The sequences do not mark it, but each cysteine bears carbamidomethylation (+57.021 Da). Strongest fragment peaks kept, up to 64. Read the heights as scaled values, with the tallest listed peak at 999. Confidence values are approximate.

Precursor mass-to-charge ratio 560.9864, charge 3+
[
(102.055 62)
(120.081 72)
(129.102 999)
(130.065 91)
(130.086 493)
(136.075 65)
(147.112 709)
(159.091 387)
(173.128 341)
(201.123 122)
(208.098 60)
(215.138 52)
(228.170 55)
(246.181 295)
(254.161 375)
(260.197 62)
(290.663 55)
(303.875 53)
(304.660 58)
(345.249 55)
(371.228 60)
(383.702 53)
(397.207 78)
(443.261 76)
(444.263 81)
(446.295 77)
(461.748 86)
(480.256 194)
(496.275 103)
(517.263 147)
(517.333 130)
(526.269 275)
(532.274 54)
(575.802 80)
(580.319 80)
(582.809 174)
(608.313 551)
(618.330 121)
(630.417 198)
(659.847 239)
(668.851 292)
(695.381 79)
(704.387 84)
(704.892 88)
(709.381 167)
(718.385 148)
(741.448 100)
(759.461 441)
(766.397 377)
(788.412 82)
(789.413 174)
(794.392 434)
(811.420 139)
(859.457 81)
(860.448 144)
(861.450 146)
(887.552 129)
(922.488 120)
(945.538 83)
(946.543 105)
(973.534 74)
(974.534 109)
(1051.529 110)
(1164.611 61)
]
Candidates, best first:
* PRPEQWKEIATVVK	confident, 99%
Theoretical neutral mass: 1679.9359 Da; Error: +0.9 ppm; Bonds covered: 11 of 13; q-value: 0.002; Protein's organism: Homo sapiens; Neutral mass: 1679.937 Da; Residues whose order the peaks leave open: P1-R2, P3-E4
Annotated peaks: 147.112: y1, 246.181: y2, 345.249: y3, 173.128: y3 2+, 446.295: y4, 517.333: y5, 630.417: y6, 759.461: y7, 887.552: y8, 254.161: b2, 480.256: b4, 608.313: b5, 304.660: b5 2+, 794.392: b6, 922.488: b7, 461.748: b7 2+, 1051.529: b8, 526.269: b8 2+, 1164.611: b9, 582.809: b9 2+, 618.330: b10 2+, 668.851: b11 2+, 718.385: b12 2+, 129.102: y1-H2O, 130.086: y1-NH3, 228.170: y2-H2O, 215.138: y4-NH3 2+, 741.448: y7-H2O, 371.228: y7-H2O 2+, 517.263: b8-H2O 2+, 659.847: b11-H2O 2+, 709.381: b12-H2O 2+, 580.319: a5, 766.397: a6, 201.123: internal TV, 102.055: E immonium, 159.091: W immonium

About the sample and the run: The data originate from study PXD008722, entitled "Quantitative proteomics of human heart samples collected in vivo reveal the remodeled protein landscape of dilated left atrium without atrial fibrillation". The sample was sourced from Homo sapiens. Experimental condition: material: right atrium biopsy; clinical group: mitral valve regurgitation; fraction: 2. Enzyme: trypsin. Instrument = Q Exactive; fragmentation = HCD.